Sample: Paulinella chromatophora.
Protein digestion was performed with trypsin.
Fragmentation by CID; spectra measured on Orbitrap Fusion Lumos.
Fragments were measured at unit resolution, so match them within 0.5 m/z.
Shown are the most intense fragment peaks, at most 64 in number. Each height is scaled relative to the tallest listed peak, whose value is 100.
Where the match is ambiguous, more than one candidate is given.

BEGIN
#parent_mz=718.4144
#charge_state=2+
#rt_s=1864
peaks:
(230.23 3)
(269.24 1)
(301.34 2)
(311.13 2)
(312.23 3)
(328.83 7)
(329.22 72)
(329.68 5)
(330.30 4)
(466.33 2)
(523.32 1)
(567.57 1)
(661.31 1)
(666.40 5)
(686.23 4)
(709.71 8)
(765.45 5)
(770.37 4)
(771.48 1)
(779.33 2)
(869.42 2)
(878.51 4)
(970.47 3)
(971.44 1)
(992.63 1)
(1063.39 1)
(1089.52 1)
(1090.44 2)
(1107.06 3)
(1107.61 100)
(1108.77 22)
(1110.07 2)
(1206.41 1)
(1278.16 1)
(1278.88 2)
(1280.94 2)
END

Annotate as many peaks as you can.
y10 1107.61, y3 or b1 329.22, y10+i 1108.77, b5 765.45, b4 666.40, b6 878.51, y7 770.37, y9 970.47, y3-NH3 312.23, y8 869.42, b2 466.33, a1 301.34, y3-H2O 311.13, b7 992.63, y9+i 971.44, y7+i 771.48

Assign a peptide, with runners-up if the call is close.
[TMT6plex]-VHTVVINDPGR
Estimated confidence: almost certain

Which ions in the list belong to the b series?
b2, b4, b5, b6 and b7.

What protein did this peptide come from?
Photosystem II CP47 reaction center protein (psbB, B1X541), residues 8 to 18; it is shared, with other genes numbering 1.

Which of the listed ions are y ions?
y7, y8, y9 and y10.